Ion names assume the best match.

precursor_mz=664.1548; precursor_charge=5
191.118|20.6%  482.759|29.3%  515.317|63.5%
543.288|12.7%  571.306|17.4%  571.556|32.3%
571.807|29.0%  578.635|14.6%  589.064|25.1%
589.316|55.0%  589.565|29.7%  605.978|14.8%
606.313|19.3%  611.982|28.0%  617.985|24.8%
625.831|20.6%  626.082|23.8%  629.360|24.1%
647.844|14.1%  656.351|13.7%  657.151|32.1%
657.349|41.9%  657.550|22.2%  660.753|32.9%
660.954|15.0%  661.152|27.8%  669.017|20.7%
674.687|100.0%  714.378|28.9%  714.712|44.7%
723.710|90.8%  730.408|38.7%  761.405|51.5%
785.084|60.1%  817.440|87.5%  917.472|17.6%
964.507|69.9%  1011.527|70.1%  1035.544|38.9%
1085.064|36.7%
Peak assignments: 482.759 [y9++]; 515.317 [y5]; 617.985 [b17+++]; 629.360 [y6]; 660.753 [precursor-NH3^5]; 660.954 [precursor-NH3^5 M+1]; 661.152 [precursor-NH3^5 M+2]; 674.687 [b19+++]; 723.710 [b20+++]; 730.408 [y7]; 761.405 [b21+++]; 785.084 [b22+++]; 817.440 [y8]; 917.472 [b17-H2O++]; 964.507 [y9]; 1011.527 [b19++]; 1035.544 [y10]; 1085.064 [b20++]
Peptide call: KTGQKQLHYVGHSQGTTIGFIAFSTNPSLAK
Probability: 0.90
Elemental formula: C149H234N42O44 | Error: +0.4 ppm | Backbone bonds with an ion: 9 of 30 | Measured neutral mass: 3315.738 Da | Order not shown by the fragments: K1-T17, I18-G19, P27-K31

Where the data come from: enzyme=trypsin. Fragmentation type: HCD.